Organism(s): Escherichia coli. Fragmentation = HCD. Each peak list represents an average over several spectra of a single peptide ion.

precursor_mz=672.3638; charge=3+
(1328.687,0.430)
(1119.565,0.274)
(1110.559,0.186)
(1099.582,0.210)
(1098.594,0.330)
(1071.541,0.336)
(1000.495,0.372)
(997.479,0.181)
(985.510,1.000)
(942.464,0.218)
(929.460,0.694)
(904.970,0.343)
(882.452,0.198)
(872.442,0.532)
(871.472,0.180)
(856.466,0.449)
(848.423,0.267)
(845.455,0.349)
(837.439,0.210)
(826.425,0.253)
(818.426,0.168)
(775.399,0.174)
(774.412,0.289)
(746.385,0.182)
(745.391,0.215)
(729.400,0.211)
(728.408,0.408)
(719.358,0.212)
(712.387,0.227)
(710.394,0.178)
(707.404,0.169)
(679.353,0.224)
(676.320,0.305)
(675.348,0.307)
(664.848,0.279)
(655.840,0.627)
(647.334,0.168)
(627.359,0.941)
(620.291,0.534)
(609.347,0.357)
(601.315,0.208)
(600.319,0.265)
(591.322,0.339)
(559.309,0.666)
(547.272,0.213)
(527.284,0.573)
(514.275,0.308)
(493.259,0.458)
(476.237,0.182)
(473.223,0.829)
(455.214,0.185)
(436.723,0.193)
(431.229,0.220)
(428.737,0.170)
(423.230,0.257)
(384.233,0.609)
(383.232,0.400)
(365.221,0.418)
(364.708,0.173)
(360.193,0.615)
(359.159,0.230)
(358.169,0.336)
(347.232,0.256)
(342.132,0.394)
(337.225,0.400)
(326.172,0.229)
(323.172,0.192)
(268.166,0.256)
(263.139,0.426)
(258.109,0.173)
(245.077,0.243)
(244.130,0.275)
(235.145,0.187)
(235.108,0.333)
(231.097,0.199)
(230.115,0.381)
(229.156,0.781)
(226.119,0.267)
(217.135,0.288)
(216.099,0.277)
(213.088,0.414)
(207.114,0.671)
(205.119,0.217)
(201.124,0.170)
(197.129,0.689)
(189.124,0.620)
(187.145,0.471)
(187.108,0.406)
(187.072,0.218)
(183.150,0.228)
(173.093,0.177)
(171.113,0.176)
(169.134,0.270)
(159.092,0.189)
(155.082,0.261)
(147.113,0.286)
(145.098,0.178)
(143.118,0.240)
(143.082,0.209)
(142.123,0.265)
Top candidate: ARQASITQELTEIVSGAAAV
Certainty: 0.90
PTMs: none
Formula: C85H147N25O31
Protein match: ATP synthase gamma chain (atpG, P0ABA6)
Species: Escherichia coli
Order taken from the database: A1-S5, I13-A18, A19-V20
Labelled peaks:
y2-H2O 171.113
y2 189.124
b4-H2O^2 205.119
int(SGA) 216.099
int(VSG-H2O) 226.119
int(VSG) 244.130
int(TQE) 359.159
b7^2 364.708
b8^2 428.737
int(ELTE) 473.223
b9^2 493.259
b5 514.275
b11-H2O^2 591.322
b11^2 600.319
b6-H2O 609.347
b6 627.359
b12-H2O^2 655.840
b12^2 664.848
b7-H2O 710.394
b13-H2O^2 712.387
b7 728.408
b7 isotope 729.400
b8 856.466
b9 985.510
b10 1098.594
b10 isotope 1099.582
b12 1328.687